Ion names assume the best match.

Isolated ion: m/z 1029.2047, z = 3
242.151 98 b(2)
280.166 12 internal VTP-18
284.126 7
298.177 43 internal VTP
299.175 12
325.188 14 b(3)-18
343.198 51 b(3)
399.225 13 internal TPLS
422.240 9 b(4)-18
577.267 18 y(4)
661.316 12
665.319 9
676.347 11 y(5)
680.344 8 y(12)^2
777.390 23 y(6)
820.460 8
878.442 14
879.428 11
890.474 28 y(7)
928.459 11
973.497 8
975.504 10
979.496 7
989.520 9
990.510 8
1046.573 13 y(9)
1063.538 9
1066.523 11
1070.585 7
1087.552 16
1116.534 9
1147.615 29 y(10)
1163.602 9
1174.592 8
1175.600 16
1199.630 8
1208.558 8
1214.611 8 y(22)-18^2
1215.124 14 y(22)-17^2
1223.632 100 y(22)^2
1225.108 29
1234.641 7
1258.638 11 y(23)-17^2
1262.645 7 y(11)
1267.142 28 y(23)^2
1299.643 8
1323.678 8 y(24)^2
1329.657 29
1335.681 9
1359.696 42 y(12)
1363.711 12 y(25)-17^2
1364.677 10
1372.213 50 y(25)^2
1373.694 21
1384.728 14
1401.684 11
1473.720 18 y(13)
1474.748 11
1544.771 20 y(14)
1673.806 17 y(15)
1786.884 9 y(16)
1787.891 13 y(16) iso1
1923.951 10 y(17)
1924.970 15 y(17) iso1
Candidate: (+43.01)-VVTPLSPPTNLHLEANPDTGVLTVSWER
P(correct): 99%
Other candidates: none
Mods: carbamylation on the N-terminus; Molecular formula: C137H217N37O44; Precursor error: +1.4 ppm; Intensity explained: 67%; Bonds covered: 18 of 27; Protein match: Fibronectin (FN1, P02751); Position in protein: 1170-1197; Precursor neutral mass: 3084.592 Da; Residues the ladder does not order: V1-V2, P7-L11, G20-V21, S25-R28

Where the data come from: Organism: Homo sapiens. Sample conditions: material: high-grade serous ovarian tumour tissue; clinical group: high-grade serous ovarian cancer. The digesting enzyme was trypsin. The technique used to fragment the peptides was HCD.